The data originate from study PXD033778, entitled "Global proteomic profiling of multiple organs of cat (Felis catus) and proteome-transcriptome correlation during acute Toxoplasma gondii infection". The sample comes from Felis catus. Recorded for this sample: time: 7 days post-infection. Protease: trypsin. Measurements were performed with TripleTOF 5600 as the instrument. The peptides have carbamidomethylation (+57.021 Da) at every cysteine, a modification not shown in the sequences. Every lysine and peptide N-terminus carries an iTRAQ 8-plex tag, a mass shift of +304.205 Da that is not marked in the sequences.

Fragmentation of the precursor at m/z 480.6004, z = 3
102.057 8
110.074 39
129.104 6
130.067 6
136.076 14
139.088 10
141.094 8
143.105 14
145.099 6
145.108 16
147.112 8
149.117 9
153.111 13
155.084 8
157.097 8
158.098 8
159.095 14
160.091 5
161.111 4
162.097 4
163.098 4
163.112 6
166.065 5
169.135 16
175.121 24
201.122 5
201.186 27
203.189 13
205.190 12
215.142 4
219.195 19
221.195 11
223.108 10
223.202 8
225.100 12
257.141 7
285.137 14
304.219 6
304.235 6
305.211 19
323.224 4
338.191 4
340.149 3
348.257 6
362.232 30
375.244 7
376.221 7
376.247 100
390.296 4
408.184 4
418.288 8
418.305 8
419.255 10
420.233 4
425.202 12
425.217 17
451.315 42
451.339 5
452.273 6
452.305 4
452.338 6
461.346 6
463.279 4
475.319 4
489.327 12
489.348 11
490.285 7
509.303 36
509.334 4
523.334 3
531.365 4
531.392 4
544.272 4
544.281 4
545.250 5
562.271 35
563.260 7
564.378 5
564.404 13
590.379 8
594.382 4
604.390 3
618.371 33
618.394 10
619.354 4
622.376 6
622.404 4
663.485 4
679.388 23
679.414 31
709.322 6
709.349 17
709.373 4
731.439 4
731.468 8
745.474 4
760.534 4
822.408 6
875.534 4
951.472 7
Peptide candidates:
- AIELFHSYR (99%)
Modified residues: only the fixed ones
Mass error: -5.7 ppm
Cleavages seen: 7 of 8
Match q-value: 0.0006
Organism: Felis catus
Assigned peaks:
| m/z | ion |
|---|---|
| 102.057 | immonium E |
| 110.074 | immonium H |
| 136.076 | immonium Y |
| 175.121 | y1 |
| 348.257 | a1 |
| 376.247 | b1 |
| 408.184 | y3-NH3 |
| 425.217 | y3 |
| 461.346 | a2 |
| 489.327 | b2 |
| 544.272 | y4-H2O |
| 545.250 | y4-NH3 |
| 562.271 | y4 |
| 590.379 | a3 |
| 618.371 | b3 |
| 709.349 | y5 |
| 731.468 | b4 |
| 951.472 | y7 |